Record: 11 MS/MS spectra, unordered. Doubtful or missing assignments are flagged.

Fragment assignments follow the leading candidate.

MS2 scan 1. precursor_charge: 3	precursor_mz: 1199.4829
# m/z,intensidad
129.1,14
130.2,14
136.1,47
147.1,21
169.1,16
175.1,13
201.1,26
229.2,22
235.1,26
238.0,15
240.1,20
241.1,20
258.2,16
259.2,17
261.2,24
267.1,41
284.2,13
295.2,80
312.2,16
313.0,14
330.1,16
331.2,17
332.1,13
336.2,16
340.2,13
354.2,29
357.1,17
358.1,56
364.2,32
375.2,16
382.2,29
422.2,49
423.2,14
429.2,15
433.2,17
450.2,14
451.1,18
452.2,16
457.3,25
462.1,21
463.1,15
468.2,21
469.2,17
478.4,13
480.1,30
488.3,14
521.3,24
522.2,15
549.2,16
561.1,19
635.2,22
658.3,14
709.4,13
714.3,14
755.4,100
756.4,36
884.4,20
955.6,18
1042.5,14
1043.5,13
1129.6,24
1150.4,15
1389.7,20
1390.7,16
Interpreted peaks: no assignments
Proposed peptide: no reliable match
Neutral mass: 3595.427 Da

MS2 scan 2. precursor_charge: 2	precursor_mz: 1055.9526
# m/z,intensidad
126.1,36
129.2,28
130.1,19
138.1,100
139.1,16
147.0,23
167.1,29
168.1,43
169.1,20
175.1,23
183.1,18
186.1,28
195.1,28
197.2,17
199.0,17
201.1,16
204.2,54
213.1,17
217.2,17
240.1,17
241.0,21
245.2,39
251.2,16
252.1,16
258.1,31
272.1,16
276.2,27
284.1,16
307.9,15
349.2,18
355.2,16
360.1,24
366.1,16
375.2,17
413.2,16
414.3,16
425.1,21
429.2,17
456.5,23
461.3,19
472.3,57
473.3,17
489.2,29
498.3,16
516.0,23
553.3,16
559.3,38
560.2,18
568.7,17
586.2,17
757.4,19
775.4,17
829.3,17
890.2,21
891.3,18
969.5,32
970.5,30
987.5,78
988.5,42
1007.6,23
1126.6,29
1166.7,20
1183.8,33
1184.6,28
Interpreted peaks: no assignments
Proposed peptide: not identified
Neutral mass: 2109.891 Da

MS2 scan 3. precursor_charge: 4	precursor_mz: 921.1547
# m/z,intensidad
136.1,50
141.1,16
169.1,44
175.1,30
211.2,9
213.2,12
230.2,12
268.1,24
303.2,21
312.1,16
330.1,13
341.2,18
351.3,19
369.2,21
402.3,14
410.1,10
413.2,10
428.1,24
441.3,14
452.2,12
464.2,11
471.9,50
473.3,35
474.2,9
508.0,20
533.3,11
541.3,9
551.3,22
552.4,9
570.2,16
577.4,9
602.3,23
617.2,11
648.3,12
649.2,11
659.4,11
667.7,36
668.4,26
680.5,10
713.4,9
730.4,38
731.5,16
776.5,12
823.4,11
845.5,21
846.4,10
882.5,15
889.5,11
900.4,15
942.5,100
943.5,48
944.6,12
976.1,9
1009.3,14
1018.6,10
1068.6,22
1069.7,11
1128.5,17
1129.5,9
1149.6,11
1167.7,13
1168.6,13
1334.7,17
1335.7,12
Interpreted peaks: no assignments
Proposed peptide: none found
Neutral mass: 3680.590 Da

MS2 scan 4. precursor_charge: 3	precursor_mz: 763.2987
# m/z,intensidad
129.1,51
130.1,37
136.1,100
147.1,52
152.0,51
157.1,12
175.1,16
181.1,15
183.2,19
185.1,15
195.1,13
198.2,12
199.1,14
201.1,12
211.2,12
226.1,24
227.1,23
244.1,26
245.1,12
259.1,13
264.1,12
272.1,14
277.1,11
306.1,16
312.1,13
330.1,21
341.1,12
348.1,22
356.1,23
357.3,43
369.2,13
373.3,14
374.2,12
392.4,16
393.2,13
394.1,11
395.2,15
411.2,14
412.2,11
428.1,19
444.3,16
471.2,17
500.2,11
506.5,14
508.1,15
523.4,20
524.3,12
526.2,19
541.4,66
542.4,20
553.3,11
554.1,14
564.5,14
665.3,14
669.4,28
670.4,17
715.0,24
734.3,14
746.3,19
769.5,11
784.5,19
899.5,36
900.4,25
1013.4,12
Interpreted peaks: y1 (147.1), y3 (357.3), y4 (444.3), y5 (541.4), y6 (669.4), y7 (784.5), y8 (899.5), y10^2 (564.5), b2 (244.1), y1-18 (129.1), y5-18 (523.4), b2-18 (226.1), b3-17 (356.1), y5 isotope (542.4), y8 isotope (900.4)
Proposed peptide: QDEM[+15.9949]DES[+79.9663]DDDLDDKPSPIK
Probability: 99%
Molecular formula: C88H139N22O45PS; Theoretical neutral mass: 2286.8723 Da; Backbone bonds with an ion: 9 of 18; Neutral mass: 2286.874 Da; Residues the ladder does not order: Q1-D2, E3-D9, D10-L11, P17-I18

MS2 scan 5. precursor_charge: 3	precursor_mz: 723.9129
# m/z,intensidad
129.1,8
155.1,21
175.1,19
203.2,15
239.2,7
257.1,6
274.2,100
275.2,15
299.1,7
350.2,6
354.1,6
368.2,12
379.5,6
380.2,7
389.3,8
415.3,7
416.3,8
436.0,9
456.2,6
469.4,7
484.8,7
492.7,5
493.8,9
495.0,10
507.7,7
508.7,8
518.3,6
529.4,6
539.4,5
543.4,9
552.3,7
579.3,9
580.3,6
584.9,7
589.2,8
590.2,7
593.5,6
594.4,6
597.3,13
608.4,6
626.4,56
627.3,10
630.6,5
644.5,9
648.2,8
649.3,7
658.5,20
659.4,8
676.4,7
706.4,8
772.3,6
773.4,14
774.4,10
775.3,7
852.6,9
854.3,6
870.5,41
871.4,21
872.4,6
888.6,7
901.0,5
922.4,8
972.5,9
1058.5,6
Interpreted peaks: no assignments
Proposed peptide: no peptide assigned
Neutral mass: 2168.717 Da

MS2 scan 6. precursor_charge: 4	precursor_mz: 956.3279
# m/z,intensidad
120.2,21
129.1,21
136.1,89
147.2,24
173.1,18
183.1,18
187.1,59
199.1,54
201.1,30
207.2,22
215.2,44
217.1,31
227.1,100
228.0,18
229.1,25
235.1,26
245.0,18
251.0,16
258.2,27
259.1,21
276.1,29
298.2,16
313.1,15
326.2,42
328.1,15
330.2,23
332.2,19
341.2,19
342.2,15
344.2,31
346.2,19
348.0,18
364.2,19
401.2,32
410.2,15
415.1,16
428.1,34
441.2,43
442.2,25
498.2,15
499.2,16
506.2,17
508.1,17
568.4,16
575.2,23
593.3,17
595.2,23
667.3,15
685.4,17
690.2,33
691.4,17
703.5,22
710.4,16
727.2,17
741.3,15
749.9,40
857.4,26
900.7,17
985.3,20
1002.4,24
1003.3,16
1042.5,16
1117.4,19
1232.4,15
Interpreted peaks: no assignments
Proposed peptide: unidentified
Neutral mass: 3821.282 Da

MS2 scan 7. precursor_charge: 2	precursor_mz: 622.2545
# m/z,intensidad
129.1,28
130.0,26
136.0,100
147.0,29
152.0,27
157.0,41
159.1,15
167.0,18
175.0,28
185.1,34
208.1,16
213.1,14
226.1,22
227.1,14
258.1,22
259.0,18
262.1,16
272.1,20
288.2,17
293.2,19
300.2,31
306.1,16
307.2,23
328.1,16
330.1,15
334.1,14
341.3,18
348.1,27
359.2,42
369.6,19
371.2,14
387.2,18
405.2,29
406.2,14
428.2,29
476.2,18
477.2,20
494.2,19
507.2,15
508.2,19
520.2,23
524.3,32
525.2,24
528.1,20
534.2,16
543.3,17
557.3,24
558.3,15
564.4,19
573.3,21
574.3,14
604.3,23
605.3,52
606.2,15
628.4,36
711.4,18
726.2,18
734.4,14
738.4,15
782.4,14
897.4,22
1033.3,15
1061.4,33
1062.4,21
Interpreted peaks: y1 (175.0), y2 (262.1), y3 (359.2), y5^2 (328.1), y6 (726.2), b2 (185.1), b3 (300.2), b4 (371.2), y4-98 (428.2), y4-18 (508.2), y5-98 (557.3), y6-98 (628.4), b2-18 (167.0), a3 (272.1), a2 or y1-18 (157.0), prec-98^2 (573.3)
Proposed peptide: LADAM[+15.9949]AES[+79.9663]PSR
Probability: 98%
Molecular formula: C46H79N14O22PS; Theoretical neutral mass: 1242.4952 Da; Backbone bonds with an ion: 8 of 10; Neutral mass: 1242.494 Da; Residues the ladder does not order: L1-A2, E7-S8

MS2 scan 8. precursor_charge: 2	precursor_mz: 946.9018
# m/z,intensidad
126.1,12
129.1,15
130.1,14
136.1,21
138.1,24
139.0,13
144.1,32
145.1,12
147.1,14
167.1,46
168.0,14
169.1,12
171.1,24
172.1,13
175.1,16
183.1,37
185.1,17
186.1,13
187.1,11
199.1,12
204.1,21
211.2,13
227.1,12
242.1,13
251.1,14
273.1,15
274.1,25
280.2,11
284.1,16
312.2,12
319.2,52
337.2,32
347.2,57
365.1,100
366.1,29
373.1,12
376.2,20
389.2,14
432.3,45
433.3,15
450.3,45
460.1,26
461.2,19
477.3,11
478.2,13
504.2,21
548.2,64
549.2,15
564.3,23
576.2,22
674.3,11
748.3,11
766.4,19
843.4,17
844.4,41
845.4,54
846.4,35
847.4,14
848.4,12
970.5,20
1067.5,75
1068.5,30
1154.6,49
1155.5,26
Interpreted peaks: y1 (147.1), y4 (376.2), y5 (477.3), y6 (564.3), y8 (766.4), y10 (970.5), y11 (1067.5), y12 (1154.6), b2 (199.1), b3 (366.1), b5 (576.2), y1-18 (129.1), b4-98 (365.1), b5-98 (478.2), a2 (171.1), a5 (548.2), Imm-Y (136.1), y11 isotope (1068.5), y12 isotope (1155.5)
Proposed peptide: [-18.0106]-ESS[+79.9663]PLYSPGFSDSTSAAK
Probability: 95%
Molecular formula: C79H118N19O33P; Theoretical neutral mass: 1891.7877 Da; Backbone bonds with an ion: 11 of 17; Neutral mass: 1891.789 Da; Residues the ladder does not order: E1-S2, P4-L5, G9-F10, S11-D12, S15-A17

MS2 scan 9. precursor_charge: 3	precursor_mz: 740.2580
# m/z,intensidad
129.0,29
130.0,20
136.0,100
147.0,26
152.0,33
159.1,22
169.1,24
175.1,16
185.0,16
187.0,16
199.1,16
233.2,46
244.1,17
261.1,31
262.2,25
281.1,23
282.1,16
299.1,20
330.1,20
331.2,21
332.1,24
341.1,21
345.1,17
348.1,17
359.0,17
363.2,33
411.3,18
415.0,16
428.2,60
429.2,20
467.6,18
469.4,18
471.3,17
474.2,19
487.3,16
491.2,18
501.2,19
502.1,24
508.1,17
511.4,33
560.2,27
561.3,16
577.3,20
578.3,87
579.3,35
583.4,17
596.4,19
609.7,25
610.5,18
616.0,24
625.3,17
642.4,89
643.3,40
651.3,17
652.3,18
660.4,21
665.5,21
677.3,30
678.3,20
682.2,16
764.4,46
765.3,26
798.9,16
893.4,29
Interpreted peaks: no assignments
Proposed peptide: unidentified
Neutral mass: 2217.752 Da

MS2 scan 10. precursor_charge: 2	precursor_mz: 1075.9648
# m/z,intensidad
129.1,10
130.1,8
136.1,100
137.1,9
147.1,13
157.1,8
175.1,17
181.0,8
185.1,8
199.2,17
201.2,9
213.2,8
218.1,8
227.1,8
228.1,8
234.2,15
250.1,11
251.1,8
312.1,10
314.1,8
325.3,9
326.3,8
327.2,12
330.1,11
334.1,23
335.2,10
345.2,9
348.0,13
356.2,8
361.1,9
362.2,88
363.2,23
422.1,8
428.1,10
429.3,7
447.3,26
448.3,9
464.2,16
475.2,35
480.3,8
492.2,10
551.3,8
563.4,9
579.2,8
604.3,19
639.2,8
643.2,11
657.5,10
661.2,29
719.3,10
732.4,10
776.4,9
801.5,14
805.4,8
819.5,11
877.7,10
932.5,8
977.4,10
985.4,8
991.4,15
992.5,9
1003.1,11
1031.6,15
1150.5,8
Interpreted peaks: no assignments
Proposed peptide: no peptide assigned
Neutral mass: 2149.915 Da

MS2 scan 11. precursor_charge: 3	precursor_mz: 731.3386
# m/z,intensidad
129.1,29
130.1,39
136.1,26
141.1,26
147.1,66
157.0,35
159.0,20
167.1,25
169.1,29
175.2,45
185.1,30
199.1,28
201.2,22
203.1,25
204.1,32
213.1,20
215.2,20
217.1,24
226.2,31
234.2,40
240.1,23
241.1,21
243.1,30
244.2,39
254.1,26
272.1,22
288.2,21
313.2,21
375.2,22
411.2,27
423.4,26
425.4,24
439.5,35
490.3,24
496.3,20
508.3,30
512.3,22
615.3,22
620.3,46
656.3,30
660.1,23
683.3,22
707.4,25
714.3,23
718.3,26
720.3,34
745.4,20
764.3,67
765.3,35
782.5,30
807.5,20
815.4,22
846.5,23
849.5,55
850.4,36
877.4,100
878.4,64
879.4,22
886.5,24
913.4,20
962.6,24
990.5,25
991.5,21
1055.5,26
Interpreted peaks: y1 (147.1), y3 (375.2), y6 (720.3), y15^2 (849.5), b2 (254.1), b7 (707.4), b8 (764.3), b9 (877.4), b9^2 (439.5), b10 (990.5), y8-98 (846.5), y9-18 (1055.5), a2 (226.2), a1 or y1-18 (129.1), b8 isotope (765.3), b9 isotope (878.4)
Proposed peptide: RPGPSPDGLLEEGS[+79.9663]PTM[+15.9949]VEK
Probability: 85%
Lower-ranked matches: RPGPSPDGLLEEGSPT[+79.9663]M[+15.9949]VEK, probability 10%
Molecular formula: C89H147N24O36PS; Theoretical neutral mass: 2190.9868 Da; Backbone bonds with an ion: 9 of 19; Neutral mass: 2190.994 Da; Residues the ladder does not order: R1-P2, G3-S5, P6-D7, E11-S14, P15-M17, V18-E19

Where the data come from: Derived from Mus musculus. Spectra from Orbitrap Fusion Lumos. The fragment scans are low resolution (about ±0.5 m/z).